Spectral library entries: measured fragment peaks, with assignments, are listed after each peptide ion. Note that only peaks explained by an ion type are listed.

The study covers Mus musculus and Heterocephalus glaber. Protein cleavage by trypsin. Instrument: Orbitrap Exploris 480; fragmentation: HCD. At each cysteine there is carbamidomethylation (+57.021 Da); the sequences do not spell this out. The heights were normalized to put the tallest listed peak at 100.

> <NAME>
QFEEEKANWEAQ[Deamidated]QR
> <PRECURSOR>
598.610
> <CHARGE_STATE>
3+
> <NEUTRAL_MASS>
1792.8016
peak_mz	norm. int.	annotation
120.081	22.0	imm(F)
159.091	40.9	imm(W)
175.119	34.4	y(1)
248.140	23.1	a(2)
258.123	10.0	b(2)-H2O
303.179	29.7	y(2)
401.182	8.3	y(6)-NH3++
432.223	17.1	y(3)
503.260	100.0	y(4)
516.215	10.1	b(4)-H2O
566.280	14.5	y(9)++
592.606	40.2	precursor-H2O+++
614.288	16.5	y(5)-H2O
630.803	10.6	y(10)++
632.299	75.9	y(5)
645.254	15.0	b(5)-H2O
686.323	10.7	y(11)-H2O++
695.324	8.3	y(11)++
750.842	24.7	y(12)-H2O++
759.846	13.9	y(12)++
818.383	48.9	y(6)
932.426	36.2	y(7)
959.414	12.2	b(8)-NH3
1003.460	36.1	y(8)
Estimated probability: 95%